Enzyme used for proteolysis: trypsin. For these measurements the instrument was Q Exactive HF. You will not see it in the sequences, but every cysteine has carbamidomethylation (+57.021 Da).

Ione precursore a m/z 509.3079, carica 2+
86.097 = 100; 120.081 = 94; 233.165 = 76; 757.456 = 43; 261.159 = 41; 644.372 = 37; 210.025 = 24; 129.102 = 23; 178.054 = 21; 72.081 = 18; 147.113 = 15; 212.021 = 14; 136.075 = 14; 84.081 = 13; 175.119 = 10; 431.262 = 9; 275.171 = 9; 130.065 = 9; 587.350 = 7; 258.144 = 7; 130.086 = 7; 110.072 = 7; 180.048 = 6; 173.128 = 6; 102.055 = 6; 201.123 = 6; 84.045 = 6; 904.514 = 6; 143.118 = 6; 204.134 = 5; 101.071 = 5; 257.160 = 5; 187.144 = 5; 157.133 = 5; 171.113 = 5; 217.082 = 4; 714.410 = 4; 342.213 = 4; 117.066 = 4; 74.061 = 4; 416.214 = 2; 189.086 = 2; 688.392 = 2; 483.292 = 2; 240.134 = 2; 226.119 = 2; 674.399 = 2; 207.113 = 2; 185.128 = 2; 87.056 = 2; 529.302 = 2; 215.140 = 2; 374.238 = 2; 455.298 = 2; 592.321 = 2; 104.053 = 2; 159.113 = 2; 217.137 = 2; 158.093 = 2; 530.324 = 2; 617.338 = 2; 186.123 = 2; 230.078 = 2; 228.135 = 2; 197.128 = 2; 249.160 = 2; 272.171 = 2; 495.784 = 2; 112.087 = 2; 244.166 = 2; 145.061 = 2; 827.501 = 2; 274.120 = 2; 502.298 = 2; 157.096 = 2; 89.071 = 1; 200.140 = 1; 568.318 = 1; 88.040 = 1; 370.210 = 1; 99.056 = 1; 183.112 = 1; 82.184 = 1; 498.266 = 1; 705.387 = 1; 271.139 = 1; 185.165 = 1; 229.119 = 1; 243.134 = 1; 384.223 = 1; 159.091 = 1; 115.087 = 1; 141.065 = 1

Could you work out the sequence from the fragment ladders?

The precursor has m/z 509.3079 and charge 2+, which gives a neutral mass of 1016.601 Da.

We read the y series from the C-terminus, starting from water plus a proton (19.018):
y1 147.113: +128.095 = K
y2 275.171: +128.058 = Q
y? 530.324: +255.153 = a gap consistent with R + V
y? 757.456: +227.132 = a gap consistent with A + R, or L/I + N, or Q + V
y? 904.514: +147.058 = F
Delta mass, final y ion to intact peptide (MH+): 113.09 = L/I

With a proton (1.007) as the starting point, the b ladder from the N-terminus reads:
b2 261.159: +260.152 = a gap consistent with F + L/I
b3 374.238: +113.079 = L/I
b4 431.262: +57.024 = G
b? 587.350: +156.088 = a gap consistent with R, or G + V
b? 644.372: +57.022 = G
The whole peptide (MH+ - H2O) lies 355.23 above the last b ion, matching a gap, not read here

b 431.262 plus y 530.324 differs from the neutral mass plus two protons by 57.03 = G
b 587.350 plus y 530.324 differs from the neutral mass plus two protons by 99.06 = V
b 644.372 plus y 275.171 differs from the neutral mass plus two protons by 99.07 = V

The matched peptide is LFLGGVGVQK, calculated mass 1016.602 Da. The masses do not tell L from I, so that choice is not read from the ladders.

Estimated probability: 99%
Annotated peaks: 147.11 y1 +K; 275.17 y2 +Q; 530.32 y5 +VGV; 757.46 y8 +LGG; 904.51 y9 +F; 261.16 b2 +LF; 374.24 b3 +L; 431.26 b4 +G; 587.35 b6 +GV; 644.37 b7 +G; 129.10 y1-H2O; 130.09 y1-NH3; 258.14 y2-NH3; 257.16 y5-NH3^2; 233.17 a2; 143.12 internal LG-CO; 157.10 internal GV; 171.11 internal LG; 271.14 internal GGVG; 384.22 internal VGVQ; 72.08 imm V; 84.05 imm Q-NH3; 84.08 imm K-NH3; 86.10 imm L/I; 101.07 imm Q; 120.08 imm F